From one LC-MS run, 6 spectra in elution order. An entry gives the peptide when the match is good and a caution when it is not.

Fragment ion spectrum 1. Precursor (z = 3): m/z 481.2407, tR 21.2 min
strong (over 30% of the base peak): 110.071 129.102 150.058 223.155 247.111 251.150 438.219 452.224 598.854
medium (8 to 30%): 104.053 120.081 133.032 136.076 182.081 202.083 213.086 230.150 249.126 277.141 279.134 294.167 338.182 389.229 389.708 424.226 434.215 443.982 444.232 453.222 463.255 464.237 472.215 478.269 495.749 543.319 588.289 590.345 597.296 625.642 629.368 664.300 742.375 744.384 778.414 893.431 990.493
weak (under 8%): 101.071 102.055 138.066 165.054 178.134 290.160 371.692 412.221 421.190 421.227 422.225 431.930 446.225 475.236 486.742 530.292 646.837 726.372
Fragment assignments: none
Call: no reliable match
Measured neutral mass: 1440.700 Da

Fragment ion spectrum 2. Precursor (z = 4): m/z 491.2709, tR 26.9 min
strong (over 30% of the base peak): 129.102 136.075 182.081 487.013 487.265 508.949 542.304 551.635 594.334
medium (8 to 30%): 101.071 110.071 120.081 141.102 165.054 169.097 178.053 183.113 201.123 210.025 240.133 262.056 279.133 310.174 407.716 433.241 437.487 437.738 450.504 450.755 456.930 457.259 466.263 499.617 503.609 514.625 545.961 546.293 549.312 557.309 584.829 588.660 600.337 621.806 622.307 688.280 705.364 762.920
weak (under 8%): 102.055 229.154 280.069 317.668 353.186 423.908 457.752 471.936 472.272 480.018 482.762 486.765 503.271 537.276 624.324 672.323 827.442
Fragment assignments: 101.071: Q immonium; 102.055: E immonium; 136.075: Y immonium; 182.081: y1; 310.174: y2; 407.716: b7++; 433.241: b11+++; 466.263: b12+++; 486.765: p-H2O++++; 487.013: p-NH3++++; 487.265: p-NH3++++ isotope; 508.949: b13+++; 551.635: b14+++; 584.829: b10++; 594.334: b15+++; 762.920: b13++
Call: RRSANTQVVREVQQKY
Confidence in the match: probable
Modified residues: none
Calculated mass: 1961.0555 Da
Matched intensity: 39%
Protein's organism: Homo sapiens
Measured neutral mass: 1961.054 Da

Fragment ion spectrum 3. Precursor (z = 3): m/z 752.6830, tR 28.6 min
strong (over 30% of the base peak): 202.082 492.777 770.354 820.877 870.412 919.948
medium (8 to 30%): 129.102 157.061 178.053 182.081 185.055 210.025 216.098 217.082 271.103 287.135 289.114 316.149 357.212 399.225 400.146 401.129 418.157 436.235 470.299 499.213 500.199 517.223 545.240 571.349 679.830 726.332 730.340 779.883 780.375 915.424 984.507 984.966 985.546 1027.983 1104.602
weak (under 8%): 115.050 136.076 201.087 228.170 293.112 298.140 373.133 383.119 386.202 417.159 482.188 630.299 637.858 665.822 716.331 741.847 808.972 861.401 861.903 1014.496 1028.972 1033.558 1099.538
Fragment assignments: 136.076: Y immonium; 182.081: y1; 185.055: b2-NH3; 201.087: int. EA; 202.082: b2; 217.082: int. SE; 271.103: b3-H2O; 289.114: b3; 293.112: y2-H2O; 298.140: int. SEV-H2O; 316.149: int. SEV; 357.212: int. VVTG; 400.146: b4-H2O; 401.129: b4-NH3; 417.159: int. TDAE; 418.157: b4; 499.213: b5-H2O; 500.199: b5-NH3; 517.223: b5; 726.332: y6; 741.847: y13++; 770.354: y14++; 820.877: y15++; 861.401: b9; 861.903: y16-NH3++; 870.412: y16++; 919.948: y17++; 1027.983: y19++; 1028.972: b20-H2O++
Call: SNSEVVTGSGRQEAQKTDAEY
Confidence in the match: secure
Modified residues: none
Calculated mass: 2255.0302 Da
Matched intensity: 54%
Protein's organism: Homo sapiens
Measured neutral mass: 2255.027 Da

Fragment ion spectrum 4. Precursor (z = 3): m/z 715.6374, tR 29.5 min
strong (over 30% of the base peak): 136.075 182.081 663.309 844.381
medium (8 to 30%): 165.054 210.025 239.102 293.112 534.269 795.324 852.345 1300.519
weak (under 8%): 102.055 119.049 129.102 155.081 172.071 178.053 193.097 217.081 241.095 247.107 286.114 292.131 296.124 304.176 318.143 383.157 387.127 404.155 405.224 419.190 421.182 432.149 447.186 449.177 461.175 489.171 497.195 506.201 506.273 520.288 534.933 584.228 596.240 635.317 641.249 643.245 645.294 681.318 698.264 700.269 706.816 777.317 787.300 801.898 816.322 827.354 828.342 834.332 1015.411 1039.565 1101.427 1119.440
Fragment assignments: none
Call: no confident match
Measured neutral mass: 2143.890 Da

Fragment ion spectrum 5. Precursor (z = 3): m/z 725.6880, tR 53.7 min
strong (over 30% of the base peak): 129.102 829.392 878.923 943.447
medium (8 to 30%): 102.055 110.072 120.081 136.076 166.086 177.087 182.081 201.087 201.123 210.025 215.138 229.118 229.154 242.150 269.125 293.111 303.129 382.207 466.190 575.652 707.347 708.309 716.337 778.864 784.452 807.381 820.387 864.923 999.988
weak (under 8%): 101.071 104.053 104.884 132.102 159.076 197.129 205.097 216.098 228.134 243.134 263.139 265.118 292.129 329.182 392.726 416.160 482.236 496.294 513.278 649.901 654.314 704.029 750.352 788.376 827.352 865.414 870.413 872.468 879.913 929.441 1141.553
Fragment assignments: 102.055: E immonium; 159.076: y2-H2O; 177.087: y2; 201.123: a2; 229.118: b2; 513.278: b9++; 750.352: b13++; 778.864: b14++; 820.387: b15-H2O++; 829.392: b15++; 870.413: b16-NH3++; 878.923: b16++; 943.447: b17++; 999.988: b18++
Call: VEIRANRADSEEEGTVELSA
Confidence in the match: probable
Modified residues: none
Calculated mass: 2174.0451 Da
Matched intensity: 40%
Protein's organism: Homo sapiens
Measured neutral mass: 2174.042 Da

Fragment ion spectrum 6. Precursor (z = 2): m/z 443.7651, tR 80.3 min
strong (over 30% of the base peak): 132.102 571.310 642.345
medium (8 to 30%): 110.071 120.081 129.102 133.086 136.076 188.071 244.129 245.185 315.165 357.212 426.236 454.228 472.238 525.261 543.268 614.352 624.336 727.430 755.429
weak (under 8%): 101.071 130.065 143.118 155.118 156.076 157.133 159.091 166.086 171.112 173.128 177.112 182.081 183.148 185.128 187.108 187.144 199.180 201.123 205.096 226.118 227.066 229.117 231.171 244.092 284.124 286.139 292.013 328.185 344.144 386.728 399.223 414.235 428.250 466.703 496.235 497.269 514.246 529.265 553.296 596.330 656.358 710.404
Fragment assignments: 132.102: y1; 143.118: int. VA-CO; 157.133: int. AI-CO; 171.112: int. VA; 185.128: int. AI; 201.123: int. DL-CO; 226.118: b2-H2O; 229.117: int. DL; 244.129: b2; 245.185: y2; 286.139: int. DVA; 328.185: int. LDV; 344.144: int. DLD; 357.212: b3; 399.223: int. LDVA; 454.228: b4-H2O; 472.238: b4; 553.296: b5-H2O; 571.310: b5; 614.352: a6; 624.336: b6-H2O; 642.345: b6; 727.430: a7; 755.429: b7
Call: KDLDVAIL
Confidence in the match: probable
Modified residues: none
Calculated mass: 885.5171 Da
Matched intensity: 62%
Protein's organism: Homo sapiens
Measured neutral mass: 885.516 Da

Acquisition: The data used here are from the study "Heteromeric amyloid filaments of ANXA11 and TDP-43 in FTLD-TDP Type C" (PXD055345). The sample under study is from Homo sapiens. The sample: material: prefrontal cortex, sarkosyl-insoluble filament extract; clinical group: FTLD-TDP type C; extract: sarkosyl-insoluble, chymotrypsin digest; fraction: 1. Enzyme used for proteolysis: chymotrypsin. MS instrument: Q Exactive Plus | fragmentation: HCD.